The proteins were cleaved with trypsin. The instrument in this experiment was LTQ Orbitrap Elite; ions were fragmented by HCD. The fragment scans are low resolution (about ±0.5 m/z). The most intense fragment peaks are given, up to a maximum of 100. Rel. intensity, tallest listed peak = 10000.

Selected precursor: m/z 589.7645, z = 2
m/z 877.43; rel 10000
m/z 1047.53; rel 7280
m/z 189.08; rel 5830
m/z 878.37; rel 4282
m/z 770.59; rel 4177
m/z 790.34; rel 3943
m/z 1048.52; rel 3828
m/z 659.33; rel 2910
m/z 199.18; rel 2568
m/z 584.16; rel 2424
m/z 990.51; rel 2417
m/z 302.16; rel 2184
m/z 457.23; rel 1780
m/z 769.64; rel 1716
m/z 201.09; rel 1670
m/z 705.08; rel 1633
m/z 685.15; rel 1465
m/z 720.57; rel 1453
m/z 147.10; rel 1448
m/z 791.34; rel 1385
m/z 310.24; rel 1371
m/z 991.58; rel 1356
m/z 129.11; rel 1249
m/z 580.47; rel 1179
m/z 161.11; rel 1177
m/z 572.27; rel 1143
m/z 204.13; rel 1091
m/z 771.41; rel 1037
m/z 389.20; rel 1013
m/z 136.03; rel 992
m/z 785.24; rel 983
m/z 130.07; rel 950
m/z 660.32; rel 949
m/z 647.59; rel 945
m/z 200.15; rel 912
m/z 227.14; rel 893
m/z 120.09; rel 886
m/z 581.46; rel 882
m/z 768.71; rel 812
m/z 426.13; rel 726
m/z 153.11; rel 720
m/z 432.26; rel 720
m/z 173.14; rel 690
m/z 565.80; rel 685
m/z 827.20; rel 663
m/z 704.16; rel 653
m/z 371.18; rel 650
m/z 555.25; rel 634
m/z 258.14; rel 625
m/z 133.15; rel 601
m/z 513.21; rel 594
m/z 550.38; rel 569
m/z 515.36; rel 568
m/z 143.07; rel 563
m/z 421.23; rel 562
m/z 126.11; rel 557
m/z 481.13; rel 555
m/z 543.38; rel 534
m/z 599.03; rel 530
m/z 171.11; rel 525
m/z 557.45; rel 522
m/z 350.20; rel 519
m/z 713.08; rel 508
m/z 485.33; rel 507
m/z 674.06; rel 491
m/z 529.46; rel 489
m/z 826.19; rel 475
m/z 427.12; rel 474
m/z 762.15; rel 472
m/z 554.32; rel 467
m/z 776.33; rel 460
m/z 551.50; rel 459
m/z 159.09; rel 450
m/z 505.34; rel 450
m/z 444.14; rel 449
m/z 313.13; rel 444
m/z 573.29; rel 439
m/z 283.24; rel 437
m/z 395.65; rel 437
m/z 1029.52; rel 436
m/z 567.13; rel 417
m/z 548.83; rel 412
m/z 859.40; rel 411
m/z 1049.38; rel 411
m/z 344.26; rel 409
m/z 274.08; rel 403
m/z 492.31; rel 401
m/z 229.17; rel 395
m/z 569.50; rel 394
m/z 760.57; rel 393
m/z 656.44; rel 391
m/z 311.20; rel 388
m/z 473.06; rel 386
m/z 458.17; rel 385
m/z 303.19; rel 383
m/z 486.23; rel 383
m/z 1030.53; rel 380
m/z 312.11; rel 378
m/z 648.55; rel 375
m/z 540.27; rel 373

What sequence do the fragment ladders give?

Since the precursor at m/z 589.7645 has charge 2+, its neutral mass is 1177.514 Da.

From a start of water plus a proton (19.018), the y ions read from the C-terminal end:
y1 147.10: +128.08 = K/Q
y2 310.24: +163.14 = Y
y3 457.23: +146.99 = F
y4 572.27: +115.04 = D
y5 659.33: +87.06 = S
y6 790.34: +131.01 = M
y7 877.43: +87.09 = S
y8 990.51: +113.08 = L/I
y9 1047.53: +57.02 = G
From the final y ion to the whole peptide (MH+): 130.99 = M

Stepping through the b ions from the N-terminus, beginning from a proton (1.007):
b2 189.08: +188.07 = maybe G + M, or S + T; order not shown
b3 302.16: +113.08 = L/I
b4 389.20: +87.04 = S

The spectrum is assigned to MGLSMSDFYK, calculated mass 1177.515 Da. Telling L from I or K from Q takes more than these masses.

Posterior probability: 0.99
Assignments: imm(F) at 120.09, y1-H2O at 129.11, imm(Y) at 136.03, y1 at 147.10, a2 at 161.11, b2-H2O at 171.11, b2 at 189.08, a3 at 274.08, b3 at 302.16, y2 at 310.24, b4-H2O at 371.18, b4 at 389.20, y3 at 457.23, y3+i at 458.17, y4-H2O at 554.32, y4-NH3 at 555.25, y4 at 572.27, y4+i at 573.29, y5 at 659.33, y5+i at 660.32, y6 at 790.34, y6+i at 791.34, y7-H2O at 859.40, y7 at 877.43, y7+i at 878.37, y8 at 990.51, y8+i at 991.58, y9-H2O at 1029.52, y9 at 1047.53, y9+i at 1048.52